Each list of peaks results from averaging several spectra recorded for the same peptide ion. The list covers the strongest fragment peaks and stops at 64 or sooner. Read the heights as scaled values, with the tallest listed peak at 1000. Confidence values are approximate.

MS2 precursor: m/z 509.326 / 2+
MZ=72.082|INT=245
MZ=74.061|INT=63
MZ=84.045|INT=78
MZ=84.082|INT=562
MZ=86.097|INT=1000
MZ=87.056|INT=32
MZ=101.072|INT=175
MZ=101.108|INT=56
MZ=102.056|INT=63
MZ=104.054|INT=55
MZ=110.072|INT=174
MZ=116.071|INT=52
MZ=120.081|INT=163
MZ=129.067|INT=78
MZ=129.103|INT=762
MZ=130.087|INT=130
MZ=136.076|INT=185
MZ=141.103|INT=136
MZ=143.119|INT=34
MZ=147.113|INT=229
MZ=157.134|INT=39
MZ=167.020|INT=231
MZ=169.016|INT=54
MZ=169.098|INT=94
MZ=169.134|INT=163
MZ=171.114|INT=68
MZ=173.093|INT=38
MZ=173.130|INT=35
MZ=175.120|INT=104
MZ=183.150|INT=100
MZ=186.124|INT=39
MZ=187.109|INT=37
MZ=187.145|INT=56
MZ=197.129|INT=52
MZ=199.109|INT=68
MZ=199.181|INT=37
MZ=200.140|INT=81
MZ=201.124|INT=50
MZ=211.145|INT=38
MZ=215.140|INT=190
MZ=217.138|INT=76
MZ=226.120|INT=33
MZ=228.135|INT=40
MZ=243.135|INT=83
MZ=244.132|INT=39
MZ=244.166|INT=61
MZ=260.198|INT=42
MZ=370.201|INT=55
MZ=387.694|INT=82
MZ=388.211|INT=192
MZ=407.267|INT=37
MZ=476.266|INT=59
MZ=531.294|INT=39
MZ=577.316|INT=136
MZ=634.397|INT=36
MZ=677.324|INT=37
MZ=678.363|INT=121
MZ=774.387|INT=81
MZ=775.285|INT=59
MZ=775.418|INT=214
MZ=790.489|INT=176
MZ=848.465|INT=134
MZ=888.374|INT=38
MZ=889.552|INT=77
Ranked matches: {"KVGVVQFIK": "very high"}
Modifications: none
Calculated monoisotopic mass: 1016.6383 Da
Explained intensity: 49%
Backbone bonds with an ion: 6 of 8
Taxon: Escherichia coli
Order taken from the database: G3-V4, V5-Q6
Peak labels:
y1 147.113
y2 260.198
y3 407.267
y5 634.397
y7 790.489
y8 889.552
y1-H2O 129.103
y1-NH3 130.087
b2-NH3 211.145
a1 101.108
immonium V 72.082
immonium Q-NH3 84.045
immonium K-NH3 84.082
immonium L/I 86.097
immonium Q 101.072
immonium F 120.081

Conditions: The sample was obtained from Escherichia coli. Fragmentation method: HCD.